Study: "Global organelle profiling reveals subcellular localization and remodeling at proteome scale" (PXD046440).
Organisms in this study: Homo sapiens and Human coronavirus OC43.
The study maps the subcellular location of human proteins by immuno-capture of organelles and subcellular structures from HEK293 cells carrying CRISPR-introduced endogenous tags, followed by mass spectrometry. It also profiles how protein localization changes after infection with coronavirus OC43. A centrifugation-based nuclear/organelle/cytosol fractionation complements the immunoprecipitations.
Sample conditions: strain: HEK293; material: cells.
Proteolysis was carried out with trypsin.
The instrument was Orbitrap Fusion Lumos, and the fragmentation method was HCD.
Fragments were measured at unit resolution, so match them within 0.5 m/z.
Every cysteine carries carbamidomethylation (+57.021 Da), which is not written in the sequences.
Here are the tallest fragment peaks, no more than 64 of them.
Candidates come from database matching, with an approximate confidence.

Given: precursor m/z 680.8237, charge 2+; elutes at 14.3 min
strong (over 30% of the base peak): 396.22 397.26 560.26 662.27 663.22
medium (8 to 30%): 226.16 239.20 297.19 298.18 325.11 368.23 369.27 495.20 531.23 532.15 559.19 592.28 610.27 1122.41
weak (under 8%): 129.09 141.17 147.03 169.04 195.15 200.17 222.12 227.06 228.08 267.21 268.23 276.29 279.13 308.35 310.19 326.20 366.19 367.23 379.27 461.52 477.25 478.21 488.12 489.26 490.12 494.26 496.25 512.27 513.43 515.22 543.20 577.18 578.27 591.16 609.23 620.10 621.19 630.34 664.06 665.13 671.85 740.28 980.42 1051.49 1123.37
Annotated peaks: y(1)-H2O at 129.09, y(1) at 147.03, b(2) at 239.20, y(2) at 276.29, b(6)-H2O^2+ at 297.19, b(3) at 310.19, y(4) at 490.12, y(11)^2+ at 630.34, parent-H2O^2+ at 671.85, b(7) at 740.28, y(8) at 980.42, y(9) at 1051.49, y(10) at 1122.41, y(10) M+1 at 1123.37
Best hit: THAAETEMTLEK
Confidence: 90%
Modifications: none; Theoretical neutral mass: 1359.6340 Da; Intensity explained: 15%; Source protein: Centrosomal protein of 112 kDa (CEP112, Q8N8E3); Residues the ladder does not order: E5-E7, T9-L10